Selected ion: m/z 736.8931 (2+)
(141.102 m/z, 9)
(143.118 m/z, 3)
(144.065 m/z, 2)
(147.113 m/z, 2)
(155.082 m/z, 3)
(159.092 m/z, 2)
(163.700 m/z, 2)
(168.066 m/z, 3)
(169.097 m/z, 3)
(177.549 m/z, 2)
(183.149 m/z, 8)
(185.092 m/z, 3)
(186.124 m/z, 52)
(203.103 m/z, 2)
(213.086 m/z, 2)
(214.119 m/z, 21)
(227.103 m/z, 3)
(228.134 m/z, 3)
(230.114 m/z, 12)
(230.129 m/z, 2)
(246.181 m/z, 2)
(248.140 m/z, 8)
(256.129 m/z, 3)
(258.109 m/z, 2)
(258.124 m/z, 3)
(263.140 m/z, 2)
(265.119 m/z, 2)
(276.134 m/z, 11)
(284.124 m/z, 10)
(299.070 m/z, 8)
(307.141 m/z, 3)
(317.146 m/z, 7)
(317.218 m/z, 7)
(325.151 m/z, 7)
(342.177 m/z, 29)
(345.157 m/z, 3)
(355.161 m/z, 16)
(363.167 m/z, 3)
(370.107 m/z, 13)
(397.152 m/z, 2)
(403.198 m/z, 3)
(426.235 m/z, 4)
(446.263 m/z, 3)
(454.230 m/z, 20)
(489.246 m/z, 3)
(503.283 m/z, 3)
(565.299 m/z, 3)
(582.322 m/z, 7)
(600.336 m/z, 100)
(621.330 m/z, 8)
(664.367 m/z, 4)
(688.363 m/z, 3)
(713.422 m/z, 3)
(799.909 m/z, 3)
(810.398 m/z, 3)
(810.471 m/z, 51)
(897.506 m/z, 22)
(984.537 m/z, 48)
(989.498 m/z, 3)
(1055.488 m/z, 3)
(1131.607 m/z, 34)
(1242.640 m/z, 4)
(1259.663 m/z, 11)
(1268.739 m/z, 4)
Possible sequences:
  NVQFSSPLPGEAVK - confident, 99%
Molecular formula: C66H105N17O21 | Calculated monoisotopic mass: 1471.7671 Da | Precursor mass error: +3.1 ppm | Intensity explained: 80% | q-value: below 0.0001 | From protein: Filamin-B (Flnb, Q80X90) | Measured neutral mass: 1471.772 Da | Stretches of unproven order: N1-V2
Identified fragments: y1 at 147.113, PG internal at 155.082, SP internal at 185.092, a2 at 186.124, b2 at 214.119, VQ internal at 228.134, y2 at 246.181, QF-28 internal at 248.140, GEA internal at 258.109, QF internal at 276.134, PGE internal at 284.124, y3 at 317.218, b3-17 at 325.151, b3 at 342.177, QFS-18 internal at 345.157, PGEA internal at 355.161, QFS internal at 363.167, y4 at 446.263, PGEAV internal at 454.230, b4 at 489.246, y5 at 503.283, PLPGEA internal at 565.299, y6-18 at 582.322, y6 at 600.336, y12-18^2+ at 621.330, y7 at 713.422, y8 at 810.471, y9 at 897.506, y10 at 984.537, y11 at 1131.607, y12-17 at 1242.640, y12 at 1259.663

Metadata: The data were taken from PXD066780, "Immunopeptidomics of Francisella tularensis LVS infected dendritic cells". The samples were not digested with a protease. Data were collected on Q Exactive.